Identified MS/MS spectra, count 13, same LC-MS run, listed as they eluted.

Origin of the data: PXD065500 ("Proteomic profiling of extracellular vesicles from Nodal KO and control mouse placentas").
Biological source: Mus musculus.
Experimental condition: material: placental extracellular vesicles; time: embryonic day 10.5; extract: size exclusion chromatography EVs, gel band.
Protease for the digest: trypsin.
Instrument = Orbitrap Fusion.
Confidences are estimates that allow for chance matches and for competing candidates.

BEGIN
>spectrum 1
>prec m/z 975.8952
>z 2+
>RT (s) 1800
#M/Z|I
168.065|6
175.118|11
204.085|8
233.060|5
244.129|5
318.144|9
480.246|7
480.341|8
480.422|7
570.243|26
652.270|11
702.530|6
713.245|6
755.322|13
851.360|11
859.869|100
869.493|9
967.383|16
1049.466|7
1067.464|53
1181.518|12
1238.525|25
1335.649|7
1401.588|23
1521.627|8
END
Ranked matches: {"C[+58.0055]APGYYGNPSQGQPC[+58.0055]HR": "very likely"}
Measured neutral mass: 1949.776 Da
Fragment matches:
* 175.118 = y1
* 233.060 = b2
* 318.144 = int. PGY
* 570.243 = y4
* 652.270 = int. PGYYGN
* 755.322 = y6
* 851.360 = y15-NH3^2
* 859.869 = y15^2
* 967.383 = p-NH3^2
* 1067.464 = y9
* 1181.518 = y10
* 1238.525 = y11
* 1401.588 = y12

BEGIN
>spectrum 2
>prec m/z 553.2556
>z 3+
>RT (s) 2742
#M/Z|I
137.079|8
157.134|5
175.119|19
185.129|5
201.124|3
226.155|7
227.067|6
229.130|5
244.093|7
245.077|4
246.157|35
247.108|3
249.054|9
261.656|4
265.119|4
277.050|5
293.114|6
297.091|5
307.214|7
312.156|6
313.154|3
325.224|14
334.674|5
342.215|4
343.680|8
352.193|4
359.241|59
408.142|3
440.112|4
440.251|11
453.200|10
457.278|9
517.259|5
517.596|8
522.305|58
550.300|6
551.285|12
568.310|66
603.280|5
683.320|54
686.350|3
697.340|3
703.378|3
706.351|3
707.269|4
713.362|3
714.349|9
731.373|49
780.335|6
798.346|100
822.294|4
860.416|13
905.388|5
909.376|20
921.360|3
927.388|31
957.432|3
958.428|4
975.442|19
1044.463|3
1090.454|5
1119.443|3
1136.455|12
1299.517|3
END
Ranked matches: {"KPVDQYEDC[+58.0055]YLAR": "very likely"}
Measured neutral mass: 1656.745 Da
Fragment matches:
* 157.134 = int. LA-CO
* 175.119 = y1
* 185.129 = int. LA
* 226.155 = b2
* 227.067 = int. ED-H2O
* 229.130 = y2-NH3
* 244.093 = int. DQ
* 245.077 = int. ED
* 246.157 = y2
* 249.054 = int. DC[+58.0055]-CO
* 261.656 = y4^2
* 265.119 = int. YE-CO
* 277.050 = int. DC[+58.0055]
* 293.114 = int. YE
* 307.214 = b3-H2O
* 312.156 = int. PVD
* 325.224 = b3
* 342.215 = y3-NH3
* 359.241 = y3
* 408.142 = int. YED
* 440.112 = int. DC[+58.0055]Y
* 440.251 = b4
* 522.305 = y4
* 550.300 = b5-H2O
* 551.285 = b5-NH3
* 568.310 = b5
* 603.280 = int. PVDQY
* 683.320 = y5
* 703.378 = a6
* 713.362 = b6-H2O
* 714.349 = b6-NH3
* 731.373 = b6
* 780.335 = y6-H2O
* 798.346 = y6
* 860.416 = b7
* 909.376 = y7-H2O
* 927.388 = y7
* 957.432 = b8-H2O
* 958.428 = b8-H2O 13C
* 975.442 = b8
* 1090.454 = y8
* 1136.455 = b9
* 1299.517 = b10

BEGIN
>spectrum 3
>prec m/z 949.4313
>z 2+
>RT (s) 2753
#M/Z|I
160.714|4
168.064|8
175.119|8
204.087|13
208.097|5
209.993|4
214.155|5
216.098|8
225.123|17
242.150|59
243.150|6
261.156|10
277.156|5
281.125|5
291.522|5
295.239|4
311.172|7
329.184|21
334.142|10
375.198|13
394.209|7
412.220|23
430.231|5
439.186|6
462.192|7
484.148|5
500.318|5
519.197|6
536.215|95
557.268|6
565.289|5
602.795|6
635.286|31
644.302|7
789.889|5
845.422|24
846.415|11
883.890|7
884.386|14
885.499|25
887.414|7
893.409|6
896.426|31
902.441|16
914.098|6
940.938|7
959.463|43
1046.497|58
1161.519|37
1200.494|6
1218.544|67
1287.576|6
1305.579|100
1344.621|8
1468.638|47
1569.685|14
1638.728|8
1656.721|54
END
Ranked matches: {"IQSTYSGDSGGPLVC[+58.0055]NNK": "very likely"}
Measured neutral mass: 1896.848 Da
Fragment matches:
* 214.155 = a2
* 216.098 = int. QS
* 225.123 = b2-NH3
* 242.150 = b2
* 243.150 = y2-H2O
* 261.156 = y2
* 311.172 = b3-H2O
* 329.184 = b3
* 375.198 = y3
* 412.220 = b4-H2O
* 430.231 = b4
* 439.186 = int. STYS
* 536.215 = y4
* 635.286 = y5
* 845.422 = y7
* 846.415 = y7 13C
* 883.890 = y17-H2O^2
* 884.386 = y17-NH3^2
* 902.441 = y8
* 959.463 = y9
* 1046.497 = y10
* 1161.519 = y11
* 1218.544 = y12
* 1287.576 = y13-H2O
* 1305.579 = y13
* 1468.638 = y14
* 1569.685 = y15
* 1656.721 = y16

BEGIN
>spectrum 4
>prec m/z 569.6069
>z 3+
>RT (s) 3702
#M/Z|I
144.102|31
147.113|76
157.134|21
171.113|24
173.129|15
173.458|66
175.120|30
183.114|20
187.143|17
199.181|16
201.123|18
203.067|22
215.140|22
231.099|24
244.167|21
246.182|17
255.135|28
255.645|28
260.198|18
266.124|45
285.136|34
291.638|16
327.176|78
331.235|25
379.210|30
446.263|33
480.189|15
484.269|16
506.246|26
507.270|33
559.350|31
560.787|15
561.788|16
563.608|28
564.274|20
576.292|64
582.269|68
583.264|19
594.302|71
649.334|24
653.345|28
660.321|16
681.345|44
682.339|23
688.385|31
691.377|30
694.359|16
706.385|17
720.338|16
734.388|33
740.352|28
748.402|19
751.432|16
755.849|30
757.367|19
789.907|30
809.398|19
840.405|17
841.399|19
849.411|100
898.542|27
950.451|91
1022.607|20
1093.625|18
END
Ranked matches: {"HQIQSYTC[+58.0055]EIDALK": "very likely"}
Measured neutral mass: 1705.799 Da
Fragment matches:
* 147.113 = y1
* 260.198 = y2
* 266.124 = b2
* 331.235 = y3
* 379.210 = b3
* 446.263 = y4
* 507.270 = b4
* 559.350 = y5
* 563.608 = p-H2O^3
* 576.292 = b5-H2O
* 594.302 = b5
* 688.385 = y6
* 757.367 = b6
* 840.405 = b7-H2O
* 849.411 = y7
* 950.451 = y8

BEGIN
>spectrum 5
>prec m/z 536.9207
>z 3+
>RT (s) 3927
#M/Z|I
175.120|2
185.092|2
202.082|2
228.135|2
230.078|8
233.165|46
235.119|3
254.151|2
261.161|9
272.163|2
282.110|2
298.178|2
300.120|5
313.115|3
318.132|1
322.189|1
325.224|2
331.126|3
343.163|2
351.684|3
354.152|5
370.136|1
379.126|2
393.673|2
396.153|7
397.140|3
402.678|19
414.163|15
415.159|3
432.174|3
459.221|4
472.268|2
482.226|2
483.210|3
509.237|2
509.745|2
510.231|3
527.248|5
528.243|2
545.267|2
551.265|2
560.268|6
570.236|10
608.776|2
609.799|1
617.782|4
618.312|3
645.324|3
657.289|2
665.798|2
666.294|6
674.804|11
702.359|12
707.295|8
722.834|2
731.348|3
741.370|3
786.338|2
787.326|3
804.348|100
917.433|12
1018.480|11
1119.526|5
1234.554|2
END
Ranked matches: {"FLNDTTLPHSC[+58.0055]FR": "very likely"}
Measured neutral mass: 1607.740 Da
Fragment matches:
* 175.120 = y1
* 202.082 = int. ND-CO
* 228.135 = int. LN
* 230.078 = int. ND
* 233.165 = a2
* 235.119 = int. PH
* 261.161 = b2
* 300.120 = int. DTT-H2O
* 313.115 = int. NDT-H2O
* 318.132 = int. DTT
* 322.189 = y2
* 331.126 = int. NDT
* 343.163 = int. LND
* 354.152 = y5^2
* 393.673 = y6-H2O^2
* 402.678 = y6^2
* 432.174 = int. NDTT
* 459.221 = y7^2
* 509.745 = y8^2
* 551.265 = y9-H2O^2
* 560.268 = y9^2
* 570.236 = y4
* 608.776 = y10-H2O^2
* 617.782 = y10^2
* 665.798 = y11-H2O^2
* 666.294 = y11-NH3^2
* 674.804 = y11^2
* 707.295 = y5
* 722.834 = y12-NH3^2
* 731.348 = y12^2
* 786.338 = y6-H2O
* 787.326 = y6-NH3
* 804.348 = y6
* 917.433 = y7
* 1018.480 = y8
* 1119.526 = y9
* 1234.554 = y10

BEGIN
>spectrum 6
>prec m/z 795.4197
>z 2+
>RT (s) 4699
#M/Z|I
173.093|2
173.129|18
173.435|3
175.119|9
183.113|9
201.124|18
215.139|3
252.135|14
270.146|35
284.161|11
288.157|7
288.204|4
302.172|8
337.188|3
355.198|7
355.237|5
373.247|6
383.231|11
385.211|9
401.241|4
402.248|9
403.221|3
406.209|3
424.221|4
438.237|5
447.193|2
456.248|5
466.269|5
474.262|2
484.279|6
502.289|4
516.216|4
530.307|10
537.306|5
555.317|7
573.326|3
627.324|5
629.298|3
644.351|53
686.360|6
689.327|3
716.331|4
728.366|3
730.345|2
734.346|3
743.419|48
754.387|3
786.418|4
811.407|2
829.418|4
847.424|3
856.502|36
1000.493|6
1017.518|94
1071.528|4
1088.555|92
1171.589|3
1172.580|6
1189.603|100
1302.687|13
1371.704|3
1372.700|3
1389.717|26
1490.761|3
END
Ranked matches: {"VTSLTAC[+58.0055]LVNQNLR": "very likely"}
Measured neutral mass: 1588.825 Da
Fragment matches:
* 173.093 = int. TA
* 173.129 = a2
* 175.119 = y1
* 183.113 = b2-H2O
* 201.124 = b2
* 215.139 = int. LT
* 270.146 = b3-H2O
* 284.161 = int. TSL-H2O
* 288.157 = b3
* 288.204 = y2
* 302.172 = int. TSL
* 373.247 = a4
* 383.231 = b4-H2O
* 401.241 = b4
* 402.248 = y3
* 403.221 = int. TSLT
* 447.193 = int. LTAC[+58.0055]
* 484.279 = b5-H2O
* 502.289 = b5
* 530.307 = y4
* 555.317 = b6-H2O
* 573.326 = b6
* 627.324 = y5-NH3
* 644.351 = y5
* 686.360 = y12-H2O^2
* 716.331 = b7-H2O
* 734.346 = b7
* 743.419 = y6
* 786.418 = p-H2O^2
* 829.418 = b8-H2O
* 847.424 = b8
* 856.502 = y7
* 1000.493 = y8-NH3
* 1017.518 = y8
* 1071.528 = y9-NH3
* 1088.555 = y9
* 1172.580 = y10-NH3
* 1189.603 = y10
* 1371.704 = y12-H2O
* 1372.700 = y12-NH3
* 1389.717 = y12
* 1490.761 = y13

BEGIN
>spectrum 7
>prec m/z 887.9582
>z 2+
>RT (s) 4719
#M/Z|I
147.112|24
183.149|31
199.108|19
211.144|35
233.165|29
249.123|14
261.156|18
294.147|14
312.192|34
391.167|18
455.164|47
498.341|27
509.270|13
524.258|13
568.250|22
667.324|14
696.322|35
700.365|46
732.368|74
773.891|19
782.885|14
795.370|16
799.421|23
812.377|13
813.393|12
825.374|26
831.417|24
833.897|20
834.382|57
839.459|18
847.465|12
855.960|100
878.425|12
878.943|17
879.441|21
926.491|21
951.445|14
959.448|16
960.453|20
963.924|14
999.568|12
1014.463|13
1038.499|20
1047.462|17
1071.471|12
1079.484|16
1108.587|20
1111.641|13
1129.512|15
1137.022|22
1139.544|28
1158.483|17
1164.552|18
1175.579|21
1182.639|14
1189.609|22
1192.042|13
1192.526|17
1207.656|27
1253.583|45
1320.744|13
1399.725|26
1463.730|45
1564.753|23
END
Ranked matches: {"IPTPLNTSGVQVIC[+58.0055]M[+15.9949]K": "very likely"}
Measured neutral mass: 1773.902 Da
Fragment matches:
* 147.112 = y1
* 183.149 = a2
* 199.108 = int. PT
* 211.144 = b2
* 294.147 = y2
* 312.192 = b3
* 391.167 = y3-CH4SO
* 455.164 = y3
* 568.250 = y4
* 667.324 = y5
* 700.365 = y13-CH4SO^2
* 732.368 = y13^2
* 773.891 = y14-H2O^2
* 782.885 = y14^2
* 795.370 = y6
* 799.421 = y15-CH4SO^2
* 831.417 = y15^2
* 855.960 = p-CH4SO^2
* 878.943 = p-H2O^2
* 879.441 = p-NH3^2
* 951.445 = y8
* 1038.499 = y9
* 1108.587 = b11
* 1139.544 = y10
* 1207.656 = b12
* 1253.583 = y11
* 1320.744 = b13
* 1399.725 = y13-CH4SO
* 1463.730 = y13
* 1564.753 = y14

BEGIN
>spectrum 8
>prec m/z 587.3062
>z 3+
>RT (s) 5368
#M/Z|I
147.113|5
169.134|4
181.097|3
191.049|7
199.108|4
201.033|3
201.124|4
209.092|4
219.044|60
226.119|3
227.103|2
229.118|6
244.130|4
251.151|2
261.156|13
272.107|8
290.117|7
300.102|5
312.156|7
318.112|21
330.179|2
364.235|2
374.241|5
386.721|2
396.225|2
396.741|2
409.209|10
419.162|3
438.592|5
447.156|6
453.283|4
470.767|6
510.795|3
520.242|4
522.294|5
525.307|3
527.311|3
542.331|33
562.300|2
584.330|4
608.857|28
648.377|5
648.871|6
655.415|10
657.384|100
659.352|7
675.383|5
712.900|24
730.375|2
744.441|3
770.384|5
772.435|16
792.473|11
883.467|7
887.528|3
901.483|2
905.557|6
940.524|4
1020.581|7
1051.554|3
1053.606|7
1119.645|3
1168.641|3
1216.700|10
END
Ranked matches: {"C[+58.0055]GVEPPVDIHLPALNK": "very likely"}
Measured neutral mass: 1758.897 Da
Fragment matches:
* 147.113 = y1
* 191.049 = a2
* 199.108 = int. EP-CO
* 201.033 = b2-H2O
* 201.124 = int. VE-CO
* 209.092 = int. EP-H2O
* 219.044 = b2
* 227.103 = int. EP
* 229.118 = int. VE
* 244.130 = y2-NH3
* 251.151 = int. IH
* 261.156 = y2
* 290.117 = a3
* 300.102 = b3-H2O
* 312.156 = int. PVD
* 318.112 = b3
* 364.235 = int. IHL
* 374.241 = y3
* 396.225 = int. PALN
* 396.741 = y7^2
* 409.209 = int. PPVD
* 419.162 = a4
* 447.156 = b4
* 453.283 = y8^2
* 510.795 = y9^2
* 522.294 = int. PPVDI
* 525.307 = y5-NH3
* 542.331 = y5
* 562.300 = int. PVDIH
* 608.857 = y11^2
* 648.377 = y12-H2O^2
* 648.871 = y12-NH3^2
* 655.415 = y6
* 657.384 = y12^2
* 659.352 = int. PPVDIH
* 675.383 = int. PVDIHL
* 712.900 = y13-H2O^2
* 792.473 = y7
* 905.557 = y8
* 1020.581 = y9
* 1119.645 = y10
* 1216.700 = y11

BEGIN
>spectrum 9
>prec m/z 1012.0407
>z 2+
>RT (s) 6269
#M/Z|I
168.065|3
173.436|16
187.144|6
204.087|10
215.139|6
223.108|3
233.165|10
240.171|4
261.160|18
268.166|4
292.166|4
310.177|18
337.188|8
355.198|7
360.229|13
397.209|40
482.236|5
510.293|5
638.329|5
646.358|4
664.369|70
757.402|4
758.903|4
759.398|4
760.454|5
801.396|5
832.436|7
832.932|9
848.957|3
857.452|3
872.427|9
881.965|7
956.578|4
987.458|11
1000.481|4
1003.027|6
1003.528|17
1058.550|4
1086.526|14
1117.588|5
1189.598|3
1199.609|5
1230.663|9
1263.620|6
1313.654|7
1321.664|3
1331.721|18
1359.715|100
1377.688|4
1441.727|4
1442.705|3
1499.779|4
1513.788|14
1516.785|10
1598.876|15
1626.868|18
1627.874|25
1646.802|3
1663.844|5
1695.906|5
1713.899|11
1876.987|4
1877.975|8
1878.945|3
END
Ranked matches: {"FLVFPRPVC[+58.0055]LEPGISYK": "very likely"}
Measured neutral mass: 2022.067 Da
Fragment matches:
* 233.165 = a2
* 261.160 = b2
* 268.166 = int. PGI
* 292.166 = y2-H2O
* 310.177 = y2
* 355.198 = int. PGIS
* 360.229 = b3
* 397.209 = y3
* 510.293 = y4
* 646.358 = y6-H2O
* 664.369 = y6
* 757.402 = b13^2
* 758.903 = y13^2
* 759.398 = y13^2 13C
* 760.454 = b6
* 832.436 = y14^2
* 832.932 = y14^2 13C
* 848.957 = b15-NH3^2
* 857.452 = b15^2
* 881.965 = y15^2
* 956.578 = b8
* 1003.027 = p-H2O^2
* 1003.528 = p-NH3^2
* 1117.588 = b9
* 1230.663 = b10
* 1263.620 = y11
* 1331.721 = a11
* 1359.715 = b11
* 1499.779 = y13-NH3
* 1513.788 = b13
* 1516.785 = y13
* 1598.876 = a14
* 1626.868 = b14
* 1627.874 = b14 13C
* 1646.802 = y14-NH3
* 1663.844 = y14
* 1695.906 = b15-H2O
* 1713.899 = b15
* 1876.987 = b16
* 1877.975 = b16 13C
Apparently also in the isolation window: FTEGFQNIVDAYGVGSYR/2 at m/z 1011.98, with y4 482.236, y6 638.329, y7 801.396, y8 872.427, y9 987.458, y10 1086.526, y11 1199.609, y12 1313.654, y13 1441.727

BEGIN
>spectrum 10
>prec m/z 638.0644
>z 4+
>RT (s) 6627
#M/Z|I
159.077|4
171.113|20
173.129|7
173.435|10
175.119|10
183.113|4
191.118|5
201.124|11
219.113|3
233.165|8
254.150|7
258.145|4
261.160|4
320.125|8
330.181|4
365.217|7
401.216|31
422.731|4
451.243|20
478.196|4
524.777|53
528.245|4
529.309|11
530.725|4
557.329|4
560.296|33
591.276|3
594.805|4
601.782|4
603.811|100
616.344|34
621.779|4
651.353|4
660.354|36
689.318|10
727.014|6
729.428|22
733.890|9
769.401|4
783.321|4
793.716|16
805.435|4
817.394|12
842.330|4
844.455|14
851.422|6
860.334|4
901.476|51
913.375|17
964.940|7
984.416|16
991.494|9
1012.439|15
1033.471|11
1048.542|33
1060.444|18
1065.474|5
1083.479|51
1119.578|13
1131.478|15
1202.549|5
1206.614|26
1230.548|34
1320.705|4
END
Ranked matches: {"VASILHDDC[+58.0055]AFLSAFGDLSKPER": "very likely"}
Measured neutral mass: 2548.228 Da
Fragment matches:
* 159.077 = int. AS
* 171.113 = b2
* 173.129 = int. SI-CO
* 175.119 = y1
* 183.113 = int. SI-H2O
* 191.118 = int. AF-CO
* 201.124 = int. SI
* 219.113 = int. AF
* 233.165 = int. FL-CO
* 258.145 = b3
* 261.160 = int. FL
* 320.125 = int. FGD
* 365.217 = y6^2
* 401.216 = y3
* 422.731 = y7^2
* 451.243 = y8^2
* 524.777 = y9^2
* 529.309 = y4
* 560.296 = y10^2
* 594.805 = y11-H2O^2
* 603.811 = y11^2
* 616.344 = y5
* 651.353 = y12-H2O^2
* 660.354 = y12^2
* 689.318 = y18^3
* 727.014 = y19^3
* 729.428 = y6
* 733.890 = y13^2
* 769.401 = y14^2
* 793.716 = y21^3
* 817.394 = y22^3
* 844.455 = y7
* 851.422 = b8
* 901.476 = y8
* 964.940 = y17^2
* 1012.439 = b9
* 1033.471 = y18^2
* 1048.542 = y9
* 1065.474 = b10-H2O
* 1083.479 = b10
* 1119.578 = y10
* 1202.549 = a11
* 1206.614 = y11
* 1230.548 = b11

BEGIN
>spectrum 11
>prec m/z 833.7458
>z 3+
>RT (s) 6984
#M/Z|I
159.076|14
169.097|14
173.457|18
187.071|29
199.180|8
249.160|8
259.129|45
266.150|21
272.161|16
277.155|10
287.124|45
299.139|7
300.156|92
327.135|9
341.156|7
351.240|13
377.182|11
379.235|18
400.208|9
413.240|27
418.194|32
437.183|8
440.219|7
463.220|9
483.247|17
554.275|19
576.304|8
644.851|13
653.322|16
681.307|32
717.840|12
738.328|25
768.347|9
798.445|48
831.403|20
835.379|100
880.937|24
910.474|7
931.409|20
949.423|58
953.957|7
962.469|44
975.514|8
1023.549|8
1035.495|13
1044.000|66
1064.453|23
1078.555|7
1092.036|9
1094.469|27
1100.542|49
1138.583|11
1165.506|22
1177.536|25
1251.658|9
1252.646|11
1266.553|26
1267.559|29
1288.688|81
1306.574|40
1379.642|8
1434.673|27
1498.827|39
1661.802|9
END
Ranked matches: {"DAILYYVNLKELDNPGPFTC[+58.0055]R": "very likely"}
Measured neutral mass: 2498.216 Da
Fragment matches:
* 159.076 = a2
* 187.071 = b2
* 249.160 = int. LY-CO
* 272.161 = a3
* 277.155 = int. LY
* 299.139 = int. YY-CO
* 300.156 = b3
* 327.135 = int. YY
* 341.156 = y5^2
* 377.182 = int. YVN
* 413.240 = b4
* 418.194 = y7^2
* 437.183 = y3
* 440.219 = int. LYY
* 576.304 = b5
* 681.307 = y5
* 717.840 = y12^2
* 738.328 = y6
* 831.403 = y14^2
* 835.379 = y7
* 880.937 = y15^2
* 931.409 = y8-H2O
* 949.423 = y8
* 953.957 = y16-NH3^2
* 962.469 = y16^2
* 1035.495 = y17-NH3^2
* 1044.000 = y17^2
* 1064.453 = y9
* 1092.036 = y18-NH3^2
* 1100.542 = y18^2
* 1177.536 = y10
* 1306.574 = y11
* 1434.673 = y12
* 1661.802 = y14

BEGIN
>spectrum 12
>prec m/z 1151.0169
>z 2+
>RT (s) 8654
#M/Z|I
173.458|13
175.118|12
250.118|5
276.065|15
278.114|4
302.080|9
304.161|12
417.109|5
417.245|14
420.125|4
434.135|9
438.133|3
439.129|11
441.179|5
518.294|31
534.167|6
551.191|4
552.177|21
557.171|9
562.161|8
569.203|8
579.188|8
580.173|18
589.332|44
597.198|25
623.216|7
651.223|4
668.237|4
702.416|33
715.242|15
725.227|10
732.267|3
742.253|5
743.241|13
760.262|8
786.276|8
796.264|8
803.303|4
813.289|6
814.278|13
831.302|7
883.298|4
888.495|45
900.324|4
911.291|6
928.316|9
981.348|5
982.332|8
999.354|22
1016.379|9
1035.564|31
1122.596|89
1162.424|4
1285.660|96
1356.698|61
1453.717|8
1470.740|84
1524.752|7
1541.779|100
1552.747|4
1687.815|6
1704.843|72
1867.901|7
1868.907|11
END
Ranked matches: {"GTC[+58.0055]NYYANAYSFWLATIER": "very likely"}
Measured neutral mass: 2300.019 Da
Fragment matches:
* 175.118 = y1
* 250.118 = int. NY-CO
* 276.065 = int. C[+58.0055]N
* 278.114 = int. NY
* 302.080 = b3-H2O
* 304.161 = y2
* 417.109 = b4-NH3
* 417.245 = y3
* 434.135 = b4
* 439.129 = int. C[+58.0055]NY
* 441.179 = int. NYY
* 518.294 = y4
* 569.203 = a5
* 579.188 = b5-H2O
* 580.173 = b5-NH3
* 589.332 = y5
* 597.198 = b5
* 702.416 = y6
* 732.267 = a6
* 742.253 = b6-H2O
* 743.241 = b6-NH3
* 760.262 = b6
* 803.303 = a7
* 813.289 = b7-H2O
* 814.278 = b7-NH3
* 831.302 = b7
* 888.495 = y7
* 928.316 = b8-NH3
* 999.354 = b9-NH3
* 1016.379 = b9
* 1035.564 = y8
* 1122.596 = y9
* 1162.424 = b10-NH3
* 1285.660 = y10
* 1356.698 = y11
* 1453.717 = y12-NH3
* 1470.740 = y12
* 1524.752 = y13-NH3
* 1541.779 = y13
* 1687.815 = y14-NH3
* 1704.843 = y14
* 1867.901 = y15
* 1868.907 = y15 13C

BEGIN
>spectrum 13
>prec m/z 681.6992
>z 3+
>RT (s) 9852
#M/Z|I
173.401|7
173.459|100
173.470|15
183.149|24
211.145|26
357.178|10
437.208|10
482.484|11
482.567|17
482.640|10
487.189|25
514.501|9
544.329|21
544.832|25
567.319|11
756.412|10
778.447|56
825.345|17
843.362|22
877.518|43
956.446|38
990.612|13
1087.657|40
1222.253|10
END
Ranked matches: {"QLDPLC[+58.0055]DIPLVGFINSLK": "very likely"}
Measured neutral mass: 2042.076 Da
Fragment matches:
* 183.149 = int. PL-CO
* 211.145 = int. PL
* 357.178 = b3
* 437.208 = b4-NH3
* 487.189 = int. DPLC[+58.0055]
* 544.329 = y10^2
* 544.832 = y10^2 13C
* 567.319 = b5
* 778.447 = y7
* 825.345 = b7-H2O
* 843.362 = b7
* 877.518 = y8
* 956.446 = b8
* 990.612 = y9
* 1087.657 = y10